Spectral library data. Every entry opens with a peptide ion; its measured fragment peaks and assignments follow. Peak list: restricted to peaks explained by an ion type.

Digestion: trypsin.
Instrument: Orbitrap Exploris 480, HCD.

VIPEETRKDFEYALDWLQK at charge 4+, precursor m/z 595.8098
120.081;0.28 <immonium F>
129.102;0.21 <y1-H2O>
130.086;0.08 <y1-NH3>
136.076;0.25 <immonium Y>
147.113;0.18 <y1>
159.092;0.21 <immonium W>
185.165;1.00 <a2>
213.160;0.19 <b2>
257.162;0.09 <y2-H2O>
258.143;0.16 <y2-NH3>
275.172;0.12 <y2>
300.155;0.18 <int ALD>
388.256;0.08 <y3>
415.198;0.07 <int LDW>
574.333;0.14 <y4>
689.363;0.19 <y5>
723.360;0.32 <y17+++>
802.444;0.14 <y6>
873.485;0.13 <y7>
971.489;0.08 <y15++>
1036.016;0.06 <y16++>
Probability: 99%